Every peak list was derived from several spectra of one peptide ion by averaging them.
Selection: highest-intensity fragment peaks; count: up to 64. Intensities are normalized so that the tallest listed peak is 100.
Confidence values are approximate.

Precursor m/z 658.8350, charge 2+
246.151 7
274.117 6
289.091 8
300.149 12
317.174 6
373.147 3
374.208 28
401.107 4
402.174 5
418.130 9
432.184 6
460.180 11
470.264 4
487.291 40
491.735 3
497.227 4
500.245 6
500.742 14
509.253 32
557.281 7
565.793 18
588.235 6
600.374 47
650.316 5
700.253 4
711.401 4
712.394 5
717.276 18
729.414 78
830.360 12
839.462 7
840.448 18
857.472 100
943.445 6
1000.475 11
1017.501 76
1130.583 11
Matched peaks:
y2 +AR: 246.151
y3 +Q: 374.208
y4 +L: 487.291
y5 +L: 600.374
y6 +E: 729.414
y7 +Q: 857.472
y8 +C[Carbamidomethyl]: 1017.501
y8 2+: 509.253
y9 +L: 1130.583
y9 2+: 565.793
b3 +DAL: 300.149
b4 +C[Carbamidomethyl]: 460.180
b5 +Q: 588.235
b6 +E: 717.276
b7 +L: 830.360
b8 +L: 943.445
y4-NH3: 470.264
y6-H2O: 711.401
y6-NH3: 712.394
y7-H2O: 839.462
y7-NH3: 840.448
y8-NH3: 1000.475
y8-H2O 2+: 500.245
y8-NH3 2+: 500.742
y9-NH3 2+: 557.281
b6-NH3: 700.253
a4: 432.184
p-NH3 2+: 650.316
int LC[Carbamidomethyl]: 274.117
int C[Carbamidomethyl]Q: 289.091
int LC[Carbamidomethyl]Q: 402.174
int C[Carbamidomethyl]QE: 418.130
Matches:
- DALC[Carbamidomethyl]QELLQAR (prob. 0.99)
Molecular formula: C54H93N17O19S
Monoisotopic mass: 1315.6554 Da

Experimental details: Organism(s): Zea mays. The method of fragmentation was CID.